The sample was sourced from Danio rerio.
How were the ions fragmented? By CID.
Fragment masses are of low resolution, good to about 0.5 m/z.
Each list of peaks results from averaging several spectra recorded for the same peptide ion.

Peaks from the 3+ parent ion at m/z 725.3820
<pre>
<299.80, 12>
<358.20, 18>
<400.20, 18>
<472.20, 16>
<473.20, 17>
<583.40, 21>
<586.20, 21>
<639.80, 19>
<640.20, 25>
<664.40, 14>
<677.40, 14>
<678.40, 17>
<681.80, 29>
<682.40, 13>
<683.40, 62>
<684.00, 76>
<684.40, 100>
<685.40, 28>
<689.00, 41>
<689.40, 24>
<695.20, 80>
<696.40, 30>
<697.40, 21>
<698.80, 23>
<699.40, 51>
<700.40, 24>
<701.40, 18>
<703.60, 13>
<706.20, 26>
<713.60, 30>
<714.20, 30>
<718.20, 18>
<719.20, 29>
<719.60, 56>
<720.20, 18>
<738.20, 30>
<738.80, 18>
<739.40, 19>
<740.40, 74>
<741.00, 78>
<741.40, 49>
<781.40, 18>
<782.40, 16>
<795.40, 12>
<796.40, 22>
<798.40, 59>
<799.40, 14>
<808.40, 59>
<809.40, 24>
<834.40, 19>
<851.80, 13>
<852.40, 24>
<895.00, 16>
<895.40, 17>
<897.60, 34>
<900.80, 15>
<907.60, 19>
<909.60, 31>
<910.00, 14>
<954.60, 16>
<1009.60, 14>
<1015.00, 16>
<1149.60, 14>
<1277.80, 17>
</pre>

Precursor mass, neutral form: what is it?
2173.124 Da, where the mass equals 3 times (m/z − 1.00728).

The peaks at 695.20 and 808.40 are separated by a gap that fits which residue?
The separation is 113.20, consistent with leucine or isoleucine (L/I) at residue mass 113.08.

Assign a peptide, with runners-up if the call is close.
VDFEGFLPMLQVVINNPNK
Match confidence: 99%
Lower-ranked matches: none

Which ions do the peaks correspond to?
* 358.20 = y3
* 472.20 = y4
* 473.20 = b4-18
* 586.20 = y5
* 639.80 = b11^2
* 677.40 = b6-18
* 682.40 = y6-17
* 684.00 = y12^2
* 689.00 = b12^2
* 695.20 = b6
* 699.40 = y6
* 700.40 = y6 13C
* 719.60 = precursor-18^3
* 740.40 = y13^2
* 781.40 = y7-17
* 795.40 = b14^2
* 798.40 = y7
* 799.40 = y7 13C
* 808.40 = b7
* 809.40 = b7 13C
* 897.60 = y8
* 1015.00 = b18^2
* 1149.60 = b10
* 1277.80 = b11

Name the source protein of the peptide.
Myosin, light chain 1, alkali; skeletal, fast (myl1, Q6P0G6), residues 104 to 122.

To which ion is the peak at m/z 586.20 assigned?
That peak, m/z 586.20, is y5: the last 5 residues (NNPNK), charge 1+.

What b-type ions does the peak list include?
b6, b7, b10, b11, b12, b14 and b18.

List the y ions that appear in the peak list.
y3, y4, y5, y6, y7, y8, y12 and y13.